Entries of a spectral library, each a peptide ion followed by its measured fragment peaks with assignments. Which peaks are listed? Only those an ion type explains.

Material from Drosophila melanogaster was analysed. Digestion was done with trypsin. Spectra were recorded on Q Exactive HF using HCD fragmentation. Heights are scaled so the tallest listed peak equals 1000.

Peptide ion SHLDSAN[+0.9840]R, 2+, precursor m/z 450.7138
110.07[1000] (imm H)
225.10[508] (b2)
175.12[296] (y1)
676.33[212] (y6)
448.22[180] (y4)
563.24[160] (y5)
86.10[133] (imm L/I)
407.20[108] (y7^2)
197.10[79] (a2)
290.15[77] (y2)
158.09[75] (y1-17)
338.18[69] (b3)
207.09[30] (b2-18)
272.13[25] (y2-18)
251.15[25] (internal HL)
320.17[22] (b3-18)
159.08[21] (internal SA)
453.21[20] (b4)
Certainty: 98%

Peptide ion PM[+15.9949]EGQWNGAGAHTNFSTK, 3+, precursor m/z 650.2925
245.10[1000] (b2)
159.09[932] (y3-18^2)
962.47[915] (y9)
697.36[745] (y6)
834.41[709] (y7)
181.10[622] (b2-64)
147.11[614] (y1)
559.22[613] (b5)
248.16[477] (y2)
417.71[451] (y7^2)
852.88[323] (y16^2)
335.19[315] (y3)
374.14[313] (b3)
596.30[299] (y5)
687.31[292] (y13-17^2)
1204.58[170] (y12)
843.88[167] (y16-18^2)
1033.49[144] (y10)
644.62[143] (parent-17^3)
545.77[137] (y11^2)
602.79[129] (y12^2)
788.36[126] (y15^2)
408.70[122] (y7-18^2)
695.83[120] (y13^2)
186.09[120] (internal GAG)
Certainty: 98%

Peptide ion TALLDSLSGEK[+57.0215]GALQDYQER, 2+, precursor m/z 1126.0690
1537.73[1000] (y13)
1079.51[929] (y9)
595.28[737] (y4)
1450.70[605] (y12)
286.18[554] (b3)
1264.63[441] (y10)
838.37[358] (y6)
173.09[315] (b2)
1852.89[312] (y16)
951.46[299] (y7)
710.31[288] (y5)
1737.84[271] (y15)
869.42[265] (y15^2)
1650.81[240] (y14)
175.12[219] (y1)
1022.49[205] (y8)
1117.56[202] (parent-17^2)
983.48[153] (y17^2)
601.32[146] (b6)
1393.66[131] (y11)
583.31[130] (b6-18)
342.20[124] (internal LLD)
432.22[118] (y3)
1117.04[115] (parent-18^2)
769.37[113] (y13^2)
304.16[110] (y2)
926.93[101] (y16^2)
1300.66[98] (b13)
1040.01[96] (y18^2)
1413.74[91] (b14)
1965.94[89] (y17)
514.29[89] (b5)
399.26[85] (b4)
696.39[80] (b7-18)
1519.69[79] (y13-18)
1656.83[47] (b16)
918.42[47] (y16-17^2)
Certainty: 90%

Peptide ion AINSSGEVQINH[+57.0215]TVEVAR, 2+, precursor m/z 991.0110
982.51[1000] (y8)
1223.65[805] (y10)
1095.59[485] (y9)
1322.72[409] (y11)
868.46[396] (y7)
674.39[375] (y6)
1508.78[355] (y13)
898.95[338] (y16^2)
157.13[311] (a2)
474.27[293] (y4)
1595.81[266] (y14)
175.12[260] (y1)
345.22[246] (y3)
1206.63[203] (y10-17)
246.16[199] (y2)
573.34[193] (y5)
185.13[186] (b2)
299.17[171] (b3)
841.93[164] (y15^2)
758.38[162] (b8)
1682.84[146] (y15)
982.00[132] (parent-18^2)
798.41[127] (y14^2)
754.90[117] (y13^2)
612.33[117] (y10^2)
890.44[115] (y16-17^2)
659.30[108] (b7)
1451.75[99] (y12)
1796.86[96] (y16)
202.08[88] (internal NS)
965.48[82] (y8-17)
642.28[54] (b7-17)
228.14[54] (internal IN)
386.21[54] (b4)
661.86[53] (y11^2)
741.34[51] (b8-17)
1806.89[50] (b17)
999.52[44] (b10)
603.82[44] (y10-17^2)
886.42[43] (b9)
1078.58[43] (y9-17)
1307.62[42] (b12)
832.92[40] (y15-18^2)
1636.79[39] (b15)
1578.80[37] (y14-17)
1489.76[35] (b14-18)
Certainty: 90%

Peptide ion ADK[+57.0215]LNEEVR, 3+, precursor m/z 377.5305
274.19[1000] (y2)
86.10[735] (imm L/I)
175.12[561] (y1)
403.23[327] (y3)
84.05[305] (imm E-18)
102.06[252] (imm E)
532.27[249] (y4)
646.31[194] (y5)
759.40[155] (y6)
385.22[152] (y3-18)
514.26[132] (y4-18)
158.09[125] (y1-17)
485.27[115] (b4)
355.16[105] (b3-17)
159.08[104] (a2)
228.13[96] (internal LN)
742.37[62] (y6-17)
87.06[57] (imm N)
521.76[54] (y8-17^2)
472.76[46] (y7^2)
187.07[44] (b2)
530.28[42] (y8^2)
372.19[41] (b3)
257.16[37] (y2-17)
464.25[36] (y7-17^2)
582.29[35] (b5-17)
599.31[34] (b5)
Certainty: 90%